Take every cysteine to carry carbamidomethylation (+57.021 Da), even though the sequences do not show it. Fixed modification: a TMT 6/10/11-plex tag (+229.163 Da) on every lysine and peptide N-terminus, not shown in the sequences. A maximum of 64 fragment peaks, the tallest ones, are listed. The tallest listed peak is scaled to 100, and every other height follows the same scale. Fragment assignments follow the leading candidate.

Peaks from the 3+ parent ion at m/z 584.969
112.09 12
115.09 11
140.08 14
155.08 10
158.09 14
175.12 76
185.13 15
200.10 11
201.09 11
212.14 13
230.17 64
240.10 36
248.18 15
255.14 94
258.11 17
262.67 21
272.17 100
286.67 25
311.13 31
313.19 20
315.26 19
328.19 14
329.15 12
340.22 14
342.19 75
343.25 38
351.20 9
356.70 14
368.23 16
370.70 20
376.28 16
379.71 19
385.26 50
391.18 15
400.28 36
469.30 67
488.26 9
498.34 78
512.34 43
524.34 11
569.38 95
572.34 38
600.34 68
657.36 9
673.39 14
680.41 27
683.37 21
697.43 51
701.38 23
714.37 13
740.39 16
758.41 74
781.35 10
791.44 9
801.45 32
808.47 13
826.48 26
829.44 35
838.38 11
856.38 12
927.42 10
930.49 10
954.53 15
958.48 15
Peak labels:
175.12,y1
272.17,y2
385.26,y3
498.34,y4
569.38,y5
697.43,y6
826.48,y7
954.53,y9
343.25,b1
400.28,b2
856.38,b6
927.42,b7
158.09,y1-NH3
255.14,y2-NH3
368.23,y3-NH3
680.41,y6-NH3
808.47,y7-H2O
469.30,b3-H3PO4
600.34,b4-H3PO4
701.38,b5-H3PO4
781.35,b5-H2O
758.41,b6-H3PO4
838.38,b6-H2O
829.44,b7-H3PO4
958.48,b8-H3PO4
315.26,a1
185.13,internal-AL
200.10,internal-QA
201.09,internal-AE
240.10,internal-EQ-H2O
258.11,internal-EQ
311.13,internal-AEQ-H2O
313.19,internal-QAL
329.15,internal-AEQ
112.09,imm. R-NH3
230.17,whole tag
Top candidate: IGS[Phospho]MTGAEQALLPR (confidence 99%)
Elemental formula: C69[13C]4H127N19[15N]O25PS; Calculated monoisotopic mass: 1751.8844 Da; Explained intensity: 71%; Bonds covered: 11 of 13; Protein match: Anion exchange protein 2 (SLC4A2, P04920); Location: 241-254; Measured neutral mass: 1751.885 Da; Stretches of unproven order: S3-T5

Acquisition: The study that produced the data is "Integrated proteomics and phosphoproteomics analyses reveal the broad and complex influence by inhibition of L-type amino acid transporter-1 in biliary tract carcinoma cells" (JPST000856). The sample was obtained from Homo sapiens. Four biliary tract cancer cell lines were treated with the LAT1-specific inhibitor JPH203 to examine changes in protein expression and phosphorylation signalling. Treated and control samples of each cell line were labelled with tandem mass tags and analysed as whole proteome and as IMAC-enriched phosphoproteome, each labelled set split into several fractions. Recorded for this sample: strain: HuCCT1; material: biliary tract cancer cells; extract: IMAC phosphopeptide enrichment. Digestion was done with trypsin. The data come from Q Exactive.